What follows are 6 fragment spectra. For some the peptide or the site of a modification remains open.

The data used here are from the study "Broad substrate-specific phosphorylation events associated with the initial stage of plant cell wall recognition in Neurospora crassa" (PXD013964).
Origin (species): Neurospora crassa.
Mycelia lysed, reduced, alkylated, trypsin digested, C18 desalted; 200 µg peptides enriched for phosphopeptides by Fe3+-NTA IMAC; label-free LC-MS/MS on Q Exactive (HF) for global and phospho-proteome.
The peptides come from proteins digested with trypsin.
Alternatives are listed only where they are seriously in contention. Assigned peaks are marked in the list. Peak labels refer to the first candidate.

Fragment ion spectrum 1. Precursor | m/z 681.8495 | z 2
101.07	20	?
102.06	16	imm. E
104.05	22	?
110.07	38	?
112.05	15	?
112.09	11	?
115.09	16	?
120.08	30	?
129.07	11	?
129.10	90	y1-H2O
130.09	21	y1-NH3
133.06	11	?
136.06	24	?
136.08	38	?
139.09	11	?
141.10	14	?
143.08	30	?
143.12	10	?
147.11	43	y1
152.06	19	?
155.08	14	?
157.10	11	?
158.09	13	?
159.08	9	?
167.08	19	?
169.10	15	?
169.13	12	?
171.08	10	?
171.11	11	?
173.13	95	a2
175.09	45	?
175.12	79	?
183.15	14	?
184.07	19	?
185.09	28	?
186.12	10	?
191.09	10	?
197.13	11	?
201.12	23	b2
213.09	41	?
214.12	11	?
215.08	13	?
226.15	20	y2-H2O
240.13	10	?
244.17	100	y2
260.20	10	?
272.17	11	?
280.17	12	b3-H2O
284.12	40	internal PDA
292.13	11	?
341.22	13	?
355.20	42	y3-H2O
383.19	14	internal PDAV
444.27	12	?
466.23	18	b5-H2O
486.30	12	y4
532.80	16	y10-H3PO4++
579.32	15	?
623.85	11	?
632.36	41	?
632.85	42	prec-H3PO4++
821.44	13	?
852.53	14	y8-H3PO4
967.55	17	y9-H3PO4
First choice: SLPDAVT[Phospho]IIEPK
How sure: 95%
Calculated monoisotopic mass: 1361.6843 Da | Bond coverage: 4 of 11

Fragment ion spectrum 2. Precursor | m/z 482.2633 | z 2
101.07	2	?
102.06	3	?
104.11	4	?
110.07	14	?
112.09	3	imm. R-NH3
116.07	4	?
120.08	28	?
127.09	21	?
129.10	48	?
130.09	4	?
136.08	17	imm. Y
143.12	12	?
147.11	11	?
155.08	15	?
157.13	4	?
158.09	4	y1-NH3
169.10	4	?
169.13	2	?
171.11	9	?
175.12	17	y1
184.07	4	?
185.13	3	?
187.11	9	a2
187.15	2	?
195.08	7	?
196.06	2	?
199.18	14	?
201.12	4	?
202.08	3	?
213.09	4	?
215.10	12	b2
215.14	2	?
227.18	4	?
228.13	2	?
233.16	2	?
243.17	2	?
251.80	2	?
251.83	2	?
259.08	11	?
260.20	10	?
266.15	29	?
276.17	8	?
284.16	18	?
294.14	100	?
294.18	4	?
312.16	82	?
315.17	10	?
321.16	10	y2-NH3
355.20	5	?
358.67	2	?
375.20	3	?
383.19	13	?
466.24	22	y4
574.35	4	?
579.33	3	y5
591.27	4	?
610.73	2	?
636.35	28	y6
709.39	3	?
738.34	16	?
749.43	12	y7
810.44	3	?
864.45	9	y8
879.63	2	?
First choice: VDLGIGAYR
How sure: 90%
Calculated monoisotopic mass: 962.5185 Da | Bond coverage: 6 of 8

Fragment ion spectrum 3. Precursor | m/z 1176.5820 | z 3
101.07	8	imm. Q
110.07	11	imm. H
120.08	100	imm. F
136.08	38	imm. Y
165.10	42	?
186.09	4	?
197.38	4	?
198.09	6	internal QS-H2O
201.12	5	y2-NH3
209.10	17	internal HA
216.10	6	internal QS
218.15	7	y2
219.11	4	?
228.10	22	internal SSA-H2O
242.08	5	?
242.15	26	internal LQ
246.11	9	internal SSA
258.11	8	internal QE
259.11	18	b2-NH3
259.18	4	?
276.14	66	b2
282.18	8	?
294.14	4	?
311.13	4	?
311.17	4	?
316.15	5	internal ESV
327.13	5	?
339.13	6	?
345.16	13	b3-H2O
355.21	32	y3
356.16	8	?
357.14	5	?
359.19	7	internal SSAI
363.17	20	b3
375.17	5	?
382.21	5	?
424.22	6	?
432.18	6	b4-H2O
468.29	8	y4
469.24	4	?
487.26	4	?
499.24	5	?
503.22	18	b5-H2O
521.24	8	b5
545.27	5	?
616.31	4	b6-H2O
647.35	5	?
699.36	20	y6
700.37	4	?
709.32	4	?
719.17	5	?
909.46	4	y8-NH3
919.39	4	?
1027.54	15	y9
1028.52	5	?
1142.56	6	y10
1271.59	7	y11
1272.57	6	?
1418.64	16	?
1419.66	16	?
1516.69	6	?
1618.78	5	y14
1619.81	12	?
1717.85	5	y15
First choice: FQSSAIGALQESVESYLVSLFEDTNLC[Carbamidomethyl]AIHAK
How sure: 90%
Calculated monoisotopic mass: 3526.7290 Da | Bond coverage: 12 of 31

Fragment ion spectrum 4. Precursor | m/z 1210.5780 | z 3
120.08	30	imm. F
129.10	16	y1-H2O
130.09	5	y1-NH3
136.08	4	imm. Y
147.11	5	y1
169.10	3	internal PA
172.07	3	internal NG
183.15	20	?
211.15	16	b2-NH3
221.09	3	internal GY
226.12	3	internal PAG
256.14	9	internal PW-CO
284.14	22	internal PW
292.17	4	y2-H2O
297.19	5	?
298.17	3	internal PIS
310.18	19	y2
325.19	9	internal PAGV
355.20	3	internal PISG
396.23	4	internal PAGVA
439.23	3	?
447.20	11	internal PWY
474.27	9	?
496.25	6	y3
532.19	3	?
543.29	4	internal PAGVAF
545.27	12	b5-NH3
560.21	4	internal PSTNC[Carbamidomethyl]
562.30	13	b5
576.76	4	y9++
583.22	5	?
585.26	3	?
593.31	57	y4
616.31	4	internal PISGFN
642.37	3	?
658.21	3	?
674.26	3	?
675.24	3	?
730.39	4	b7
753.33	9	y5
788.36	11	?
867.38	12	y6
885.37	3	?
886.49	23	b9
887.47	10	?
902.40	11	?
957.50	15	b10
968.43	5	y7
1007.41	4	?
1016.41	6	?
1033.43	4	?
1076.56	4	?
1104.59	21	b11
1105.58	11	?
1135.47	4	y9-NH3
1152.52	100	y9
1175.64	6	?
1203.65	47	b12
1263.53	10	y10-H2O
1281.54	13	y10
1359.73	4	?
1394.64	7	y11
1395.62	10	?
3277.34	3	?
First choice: KVGYNPAGVAFVPISGFNGDNMLEPSTNC[Carbamidomethyl]PWYK
How sure: 99%
Calculated monoisotopic mass: 3628.7119 Da | Bond coverage: 16 of 32

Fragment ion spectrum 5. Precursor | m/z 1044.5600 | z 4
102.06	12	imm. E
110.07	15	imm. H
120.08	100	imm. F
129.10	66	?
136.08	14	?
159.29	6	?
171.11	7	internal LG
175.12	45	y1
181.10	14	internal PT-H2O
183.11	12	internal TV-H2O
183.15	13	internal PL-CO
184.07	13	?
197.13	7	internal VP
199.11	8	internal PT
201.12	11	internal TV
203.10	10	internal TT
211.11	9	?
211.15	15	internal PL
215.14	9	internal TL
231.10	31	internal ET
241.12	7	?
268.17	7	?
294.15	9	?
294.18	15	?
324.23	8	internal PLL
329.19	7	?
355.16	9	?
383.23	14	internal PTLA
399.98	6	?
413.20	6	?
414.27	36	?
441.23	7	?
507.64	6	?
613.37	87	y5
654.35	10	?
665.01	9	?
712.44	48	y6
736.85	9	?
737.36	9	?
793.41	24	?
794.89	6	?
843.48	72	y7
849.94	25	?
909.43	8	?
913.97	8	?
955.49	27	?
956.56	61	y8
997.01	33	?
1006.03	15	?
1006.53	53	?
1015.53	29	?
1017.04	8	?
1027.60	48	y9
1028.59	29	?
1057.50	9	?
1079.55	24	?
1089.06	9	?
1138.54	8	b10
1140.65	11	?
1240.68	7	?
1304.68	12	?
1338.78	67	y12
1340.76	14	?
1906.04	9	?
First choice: C[Carbamidomethyl]IAKPENVPETVHLLGATTFVTEVTEPTLALMVPLLDR
How sure: 60%
Other contenders: something else, 40%

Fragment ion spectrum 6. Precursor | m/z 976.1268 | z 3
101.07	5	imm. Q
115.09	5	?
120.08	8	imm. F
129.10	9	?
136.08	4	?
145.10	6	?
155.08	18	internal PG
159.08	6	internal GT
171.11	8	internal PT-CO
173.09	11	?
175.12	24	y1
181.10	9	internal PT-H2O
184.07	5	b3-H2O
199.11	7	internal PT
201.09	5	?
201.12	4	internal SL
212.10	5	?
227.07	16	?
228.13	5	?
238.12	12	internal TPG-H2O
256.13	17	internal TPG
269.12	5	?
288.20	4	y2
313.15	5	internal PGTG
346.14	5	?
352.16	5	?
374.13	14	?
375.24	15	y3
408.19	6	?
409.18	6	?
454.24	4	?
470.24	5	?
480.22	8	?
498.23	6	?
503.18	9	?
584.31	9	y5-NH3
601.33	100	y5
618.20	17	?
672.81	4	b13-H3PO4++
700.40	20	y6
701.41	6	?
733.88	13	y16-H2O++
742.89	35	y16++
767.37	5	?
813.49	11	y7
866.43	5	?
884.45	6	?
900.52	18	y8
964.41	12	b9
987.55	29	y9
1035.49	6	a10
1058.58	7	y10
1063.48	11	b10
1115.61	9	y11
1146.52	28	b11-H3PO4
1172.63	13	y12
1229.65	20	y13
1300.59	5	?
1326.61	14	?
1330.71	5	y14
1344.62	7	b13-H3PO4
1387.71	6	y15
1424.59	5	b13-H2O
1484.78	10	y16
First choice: GSGTQFDRDVT[Phospho]PTPGTGGGASSLVPESIR
How sure: 95%
Calculated monoisotopic mass: 2925.3506 Da | Bond coverage: 17 of 28